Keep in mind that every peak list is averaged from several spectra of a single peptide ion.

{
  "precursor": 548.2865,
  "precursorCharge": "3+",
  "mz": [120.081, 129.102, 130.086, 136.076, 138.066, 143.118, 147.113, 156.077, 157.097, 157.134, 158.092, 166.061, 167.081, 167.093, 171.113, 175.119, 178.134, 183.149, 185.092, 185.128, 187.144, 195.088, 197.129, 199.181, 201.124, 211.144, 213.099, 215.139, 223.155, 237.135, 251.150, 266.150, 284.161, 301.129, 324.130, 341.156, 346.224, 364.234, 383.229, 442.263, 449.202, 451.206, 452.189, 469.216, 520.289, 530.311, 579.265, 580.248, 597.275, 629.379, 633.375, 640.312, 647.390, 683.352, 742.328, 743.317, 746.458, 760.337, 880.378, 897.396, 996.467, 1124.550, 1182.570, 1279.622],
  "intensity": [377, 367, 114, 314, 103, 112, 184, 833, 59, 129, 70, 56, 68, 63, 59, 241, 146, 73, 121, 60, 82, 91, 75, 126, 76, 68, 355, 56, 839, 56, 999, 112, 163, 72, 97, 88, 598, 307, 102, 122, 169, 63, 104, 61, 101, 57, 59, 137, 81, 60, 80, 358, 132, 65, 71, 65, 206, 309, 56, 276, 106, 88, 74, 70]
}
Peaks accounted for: [(156.077, "y1 +H"), (213.099, "y2 +G"), (341.156, "y3 +Q"), (469.216, "y4 +Q"), (597.275, "y5 +Q"), (760.337, "y6 +Y"), (897.396, "y7 +H"), (449.202, "y7²⁺"), (996.467, "y8 +V"), (1182.570, "y10 +SV"), (1279.622, "y11 +P"), (640.312, "y11²⁺"), (251.150, "b2 +HL"), (364.234, "b3 +L"), (647.390, "b6 +PSV"), (746.458, "b7 +V"), (442.263, "b8²⁺ +H"), (138.066, "y1-H2O"), (195.088, "y2-H2O"), (324.130, "y3-NH3"), (451.206, "y4-H2O"), (452.189, "y4-NH3"), (580.248, "y5-NH3"), (743.317, "y6-NH3"), (880.378, "y7-NH3"), (346.224, "b3-H2O"), (530.311, "b5-H2O"), (629.379, "b6-H2O"), (223.155, "a2"), (157.097, "internal PS-CO"), (167.081, "internal PS-H2O"), (183.149, "internal LP-CO"), (185.092, "internal PS"), (211.144, "internal LP"), (237.135, "internal VH"), (266.150, "internal PSV-H2O"), (284.161, "internal PSV"), (301.129, "internal HY"), (383.229, "internal PSVV"), (520.289, "internal PSVVH"), (683.352, "internal PSVVHY"), (136.076, "immonium Y")]
Candidates:
#1 HLLPSVVHYQQQGH (99%)
Molecular formula: C74H111N23O20
Explained intensity: 75%
Species: Escherichia coli
Order not fixed by the main ion series: H1-L2, S5-V6

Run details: organism=Escherichia coli. The experiment used HCD for fragmentation.